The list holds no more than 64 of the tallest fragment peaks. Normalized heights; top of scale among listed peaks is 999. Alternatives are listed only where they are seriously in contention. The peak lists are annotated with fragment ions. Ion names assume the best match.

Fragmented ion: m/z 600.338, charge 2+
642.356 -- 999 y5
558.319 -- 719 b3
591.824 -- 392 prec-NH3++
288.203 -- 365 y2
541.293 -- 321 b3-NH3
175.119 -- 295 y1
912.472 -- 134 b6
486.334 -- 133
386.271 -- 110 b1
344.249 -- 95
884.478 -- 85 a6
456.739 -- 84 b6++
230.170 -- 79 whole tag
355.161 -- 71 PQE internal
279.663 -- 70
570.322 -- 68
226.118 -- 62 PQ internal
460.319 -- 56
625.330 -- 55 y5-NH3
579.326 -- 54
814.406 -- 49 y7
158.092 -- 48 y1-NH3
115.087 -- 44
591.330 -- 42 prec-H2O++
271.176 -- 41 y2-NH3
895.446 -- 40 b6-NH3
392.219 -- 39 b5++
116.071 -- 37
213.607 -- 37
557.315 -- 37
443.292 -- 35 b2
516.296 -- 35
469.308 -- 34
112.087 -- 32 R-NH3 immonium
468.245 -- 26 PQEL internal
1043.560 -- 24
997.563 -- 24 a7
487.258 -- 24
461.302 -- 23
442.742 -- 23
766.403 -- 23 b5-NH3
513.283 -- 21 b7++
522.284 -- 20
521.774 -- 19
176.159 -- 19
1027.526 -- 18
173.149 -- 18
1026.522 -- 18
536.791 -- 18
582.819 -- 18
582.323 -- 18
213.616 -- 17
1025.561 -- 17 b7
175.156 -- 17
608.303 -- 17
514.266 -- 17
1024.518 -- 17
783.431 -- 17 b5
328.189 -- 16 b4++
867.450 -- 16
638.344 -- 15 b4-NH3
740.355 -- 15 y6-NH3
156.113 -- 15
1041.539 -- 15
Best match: (tmt)-RGDPQELR [high]
Modified residues: a TMT 6/10/11-plex tag on the N-terminus; Formula: C47[13C]4H87N16[15N]O16; Matched intensity: 80%; Cleavages seen: 7 of 7; From protein: Solute carrier family 25 member 12 (SLC25A12, F6Z6J3); Residues: 24-31; Protein's organism: Equus caballus; Measured neutral mass: 1198.661 Da

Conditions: In terms of species, the sample is from Equus caballus. The protease here was trypsin. Instrument of acquisition: Q Exactive HF.